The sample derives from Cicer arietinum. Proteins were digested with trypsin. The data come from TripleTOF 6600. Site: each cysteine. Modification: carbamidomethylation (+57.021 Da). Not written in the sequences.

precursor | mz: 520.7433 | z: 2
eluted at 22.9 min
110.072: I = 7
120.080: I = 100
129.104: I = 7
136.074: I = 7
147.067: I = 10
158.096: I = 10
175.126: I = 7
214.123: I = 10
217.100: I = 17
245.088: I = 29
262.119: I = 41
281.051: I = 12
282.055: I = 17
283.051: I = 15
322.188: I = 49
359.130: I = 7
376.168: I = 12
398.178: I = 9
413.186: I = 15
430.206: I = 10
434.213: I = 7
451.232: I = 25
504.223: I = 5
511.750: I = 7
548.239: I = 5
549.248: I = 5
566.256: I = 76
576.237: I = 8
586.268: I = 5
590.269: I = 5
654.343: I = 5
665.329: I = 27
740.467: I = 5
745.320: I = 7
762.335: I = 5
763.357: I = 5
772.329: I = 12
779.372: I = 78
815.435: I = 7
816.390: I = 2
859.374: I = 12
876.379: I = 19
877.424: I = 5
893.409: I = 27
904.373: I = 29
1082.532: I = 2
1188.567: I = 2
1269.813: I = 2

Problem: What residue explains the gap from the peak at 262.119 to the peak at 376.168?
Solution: Gap of 114.049 observed, consistent with residue mass 114.043 for asparagine (N).

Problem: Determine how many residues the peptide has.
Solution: 8 residues long.

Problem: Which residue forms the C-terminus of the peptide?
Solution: Arginine, i.e. R.

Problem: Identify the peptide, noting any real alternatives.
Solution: FNNVDEFR
Certainty: high

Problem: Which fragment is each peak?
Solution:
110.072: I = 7 unassigned
120.080: I = 100 F immonium
129.104: I = 7 unassigned
136.074: I = 7 unassigned
147.067: I = 10 unassigned
158.096: I = 10 unassigned
175.126: I = 7 unassigned
214.123: I = 10 unassigned
217.100: I = 17 unassigned
245.088: I = 29 b2-NH3
262.119: I = 41 b2
281.051: I = 12 unassigned
282.055: I = 17 unassigned
283.051: I = 15 unassigned
322.188: I = 49 y2
359.130: I = 7 b3-NH3
376.168: I = 12 b3
398.178: I = 9 unassigned
413.186: I = 15 unassigned
430.206: I = 10 unassigned
434.213: I = 7 unassigned
451.232: I = 25 y3
504.223: I = 5 unassigned
511.750: I = 7 unassigned
548.239: I = 5 unassigned
549.248: I = 5 unassigned
566.256: I = 76 y4
576.237: I = 8 unassigned
586.268: I = 5 unassigned
590.269: I = 5 unassigned
654.343: I = 5 unassigned
665.329: I = 27 y5
740.467: I = 5 unassigned
745.320: I = 7 unassigned
762.335: I = 5 y6-NH3
763.357: I = 5 unassigned
772.329: I = 12 unassigned
779.372: I = 78 y6
815.435: I = 7 unassigned
816.390: I = 2 unassigned
859.374: I = 12 unassigned
876.379: I = 19 y7-NH3
877.424: I = 5 unassigned
893.409: I = 27 y7
904.373: I = 29 unassigned
1082.532: I = 2 unassigned
1188.567: I = 2 unassigned
1269.813: I = 2 unassigned

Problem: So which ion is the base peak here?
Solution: You are looking at F immonium at m/z 120.080, which corresponds to the immonium ion of phenylalanine.

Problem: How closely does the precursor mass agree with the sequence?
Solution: Calculated m/z 520.7434 implies an error of -0.3 ppm.

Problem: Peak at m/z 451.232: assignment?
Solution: The ion at m/z 451.232 is y3, corresponding to the last 3 residues (EFR), charge 1+.

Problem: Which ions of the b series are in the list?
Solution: b2 and b3.